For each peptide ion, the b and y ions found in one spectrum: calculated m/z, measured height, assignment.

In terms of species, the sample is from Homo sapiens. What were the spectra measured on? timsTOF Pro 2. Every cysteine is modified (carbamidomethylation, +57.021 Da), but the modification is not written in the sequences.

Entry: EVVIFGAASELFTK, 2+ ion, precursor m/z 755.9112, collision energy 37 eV
229.12, 27% b2
248.16, 63% y2
328.19, 57% b3
395.23, 22% y3
441.27, 27% b4
588.34, 30% b5
637.36, 60% y5
645.36, 28% b6
716.40, 31% b7
724.39, 22% y6
787.43, 18% b8
795.42, 28% y7
866.46, 25% y8
923.48, 90% y9
1070.55, 100% y10
1183.64, 38% y11
1282.70, 26% y12

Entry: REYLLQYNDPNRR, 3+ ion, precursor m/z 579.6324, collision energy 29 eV
271.66, 100% y4++
449.21, 30% b3
542.32, 61% y4
562.30, 56% b4
588.30, 76% y9++
675.38, 23% b5
726.37, 24% y11++
781.89, 5% b12++
790.89, 4% y12++
1195.57, 24% b9

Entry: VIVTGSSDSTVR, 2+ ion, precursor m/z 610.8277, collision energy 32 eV
312.23, 99% b3
413.28, 63% b4
808.38, 100% y8
909.43, 62% y9
1008.50, 74% y10

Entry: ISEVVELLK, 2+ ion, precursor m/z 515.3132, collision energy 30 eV
373.28, 100% y3
502.32, 74% y4
528.30, 67% b5
601.39, 57% y5
657.35, 52% b6
700.46, 55% y6
770.43, 54% b7
829.50, 28% y7
916.53, 95% y8

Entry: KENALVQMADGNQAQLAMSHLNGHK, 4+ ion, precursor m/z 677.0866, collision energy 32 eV
278.66, 41% b5++
328.19, 31% b6++
341.19, 18% y3
392.22, 25% b7++
443.22, 21% b4
455.24, 23% y4
457.74, 29% b8++
462.23, 29% y8++
497.75, 35% y9++
554.29, 37% y10++
556.31, 50% b5
568.32, 20% y5
618.32, 39% y11++
636.31, 29% b12++
653.84, 54% y12++
655.38, 64% b6
700.34, 40% b13++
705.38, 27% y6
717.87, 31% y13++
774.89, 63% y14++
783.44, 100% b7
792.41, 51% y7
803.40, 53% y15++
860.91, 49% y16++
896.43, 26% y17++
914.48, 32% b8
923.45, 34% y8
961.95, 47% y18++
985.51, 38% b9
994.49, 40% y9
1025.98, 37% y19++
1075.52, 24% y20++
1100.54, 11% b10
1107.57, 12% y10
1157.56, 16% b11
1235.63, 15% y11
1306.67, 24% y12

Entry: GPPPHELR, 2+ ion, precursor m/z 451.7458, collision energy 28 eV
486.25, 31% b5
554.30, 18% y4
651.36, 43% y5
728.37, 16% b7
748.41, 100% y6
845.46, 10% y7